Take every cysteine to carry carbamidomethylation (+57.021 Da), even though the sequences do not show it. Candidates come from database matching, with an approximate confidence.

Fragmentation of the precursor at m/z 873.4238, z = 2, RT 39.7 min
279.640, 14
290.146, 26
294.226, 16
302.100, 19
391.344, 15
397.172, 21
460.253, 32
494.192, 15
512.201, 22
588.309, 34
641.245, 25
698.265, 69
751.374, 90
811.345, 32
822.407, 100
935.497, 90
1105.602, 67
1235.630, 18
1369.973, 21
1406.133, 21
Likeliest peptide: (pyro)-QPTSDEGLLAYQGLDR
Estimated confidence: near certain, 99%
Mods: cyclisation to pyroglutamate on the N-terminus
Formula: C75H116N20O28
Precursor error: +3.6 ppm
Share of listed intensity explained: 86%
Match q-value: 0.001
Protein: Acetyl-CoA carboxylase 1 (LOC107784654, A0AC58SC23)
Precursor neutral mass: 1744.833 Da
Order not fixed by the main ion series: Q1-S4, G13-L14, D15-R16
Peak annotations: y7 (822.407), y6 (751.374), y8 (935.497), b7 (698.265), y10 (1105.602), y5 (588.309), y4 (460.253), b8 (811.345), y2 (290.146), b6 (641.245), b5 (512.201), b4 (397.172), internal DEG (302.100), b5-18 (494.192)

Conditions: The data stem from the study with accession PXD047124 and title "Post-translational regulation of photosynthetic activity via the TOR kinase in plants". Species of origin: Nicotiana benthamiana. Recorded for this sample: material: leaf; treatment: biotin labelling; extract: streptavidin enrichment of biotinylated proteins. Proteins were digested with trypsin. Acquisition: HCD on Q Exactive.